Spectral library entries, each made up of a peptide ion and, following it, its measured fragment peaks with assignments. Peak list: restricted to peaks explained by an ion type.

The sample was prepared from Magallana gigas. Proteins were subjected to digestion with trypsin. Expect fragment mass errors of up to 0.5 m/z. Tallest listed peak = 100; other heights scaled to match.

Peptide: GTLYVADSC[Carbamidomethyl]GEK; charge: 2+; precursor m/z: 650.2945
254.21 11 b3-H2O
407.26 10 a4
435.30 11 b4
493.27 9 y4
516.27 25 b5-H2O
534.31 35 b5
535.35 9 b5 13C
571.45 25 y10++
580.31 16 y5
587.36 15 b6-H2O
605.39 23 b6
641.50 77 parent-H2O++
695.29 45 y6
696.33 10 y6 13C
720.39 20 b7
721.47 10 b7 13C
766.36 100 y7
767.34 26 y7 13C
865.40 55 y8
866.41 15 y8 13C
1028.42 26 y9
1029.40 11 y9 13C
Reliability: almost certain

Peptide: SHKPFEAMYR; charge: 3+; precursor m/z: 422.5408
175.10 21 y1
225.14 24 b2
299.32 18 b5++
338.27 31 y2
393.67 91 y9+++
399.44 34 b7++
416.66 52 parent-H2O+++
469.22 42 y3
521.37 100 y8++
540.23 70 y4
541.18 21 y4 13C
597.38 25 b5
669.29 19 y5
Reliability: almost certain

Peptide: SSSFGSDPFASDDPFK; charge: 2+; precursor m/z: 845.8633
391.32 14 y3
650.32 13 b7-H2O
668.32 26 b7
708.44 28 y6
715.55 37 y13++
758.81 27 y14++
779.32 17 y7
836.72 26 parent-H2O++
983.51 21 b10
1023.49 100 y9
1024.49 31 y9 13C
1138.50 28 y10
1225.51 20 y11
1282.57 38 y12
1283.55 13 y12 13C
1300.51 15 b13
Reliability: almost certain